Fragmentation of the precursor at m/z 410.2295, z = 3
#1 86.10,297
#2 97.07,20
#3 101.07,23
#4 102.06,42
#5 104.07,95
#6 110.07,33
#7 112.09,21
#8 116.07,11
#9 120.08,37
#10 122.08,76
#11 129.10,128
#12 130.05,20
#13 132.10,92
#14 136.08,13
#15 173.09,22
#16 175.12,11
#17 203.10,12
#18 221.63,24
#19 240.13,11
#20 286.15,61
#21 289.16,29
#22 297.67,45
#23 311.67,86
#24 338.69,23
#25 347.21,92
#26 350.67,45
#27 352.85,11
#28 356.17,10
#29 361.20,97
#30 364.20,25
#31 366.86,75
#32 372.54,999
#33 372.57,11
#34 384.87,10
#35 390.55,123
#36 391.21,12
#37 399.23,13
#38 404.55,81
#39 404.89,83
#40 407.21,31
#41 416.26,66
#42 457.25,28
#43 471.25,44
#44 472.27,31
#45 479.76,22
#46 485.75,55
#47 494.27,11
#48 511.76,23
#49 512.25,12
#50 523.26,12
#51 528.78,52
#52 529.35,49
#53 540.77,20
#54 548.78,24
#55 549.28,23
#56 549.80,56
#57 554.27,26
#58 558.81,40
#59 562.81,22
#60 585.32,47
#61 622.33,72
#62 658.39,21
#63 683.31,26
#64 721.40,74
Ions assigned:
132.10,y1
416.26,y3
529.35,y4
658.39,y5
472.27,y7++
286.15,b2
221.63,b3++
350.67,b5++
407.21,b6++
471.25,b7++
399.23,y3-NH3
554.27,b4-NH3
683.31,b5-NH3
404.55,precursor-NH3+++
86.10,L/I immonium
101.07,Q immonium
102.06,E immonium
112.09,R-NH3 immonium
404.89,precursor-NH3+++ isotope
Likeliest peptide: REREELQRL, probability 99%
Formula: C50H89N19O17; Calculated monoisotopic mass: 1227.6684 Da; Backbone bonds with an ion: 7 of 8; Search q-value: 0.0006; Source protein: Protein KRI1 homolog (KRI1, Q8N9T8); Location: 24-32; Precursor neutral mass: 1227.667 Da

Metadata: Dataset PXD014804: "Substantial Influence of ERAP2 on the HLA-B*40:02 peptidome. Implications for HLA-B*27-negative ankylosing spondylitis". This sample is of Homo sapiens origin. Recorded for this sample: strain: HMy2.C1R transfected with HLA-B*40:02; material: B lymphoblastoid cells; extract: HLA class I-bound peptides (W6/32 immunoaffinity, acid elution). Data were acquired on peptides that had not been treated with a protease. Spectra were recorded on Q Exactive using HCD fragmentation.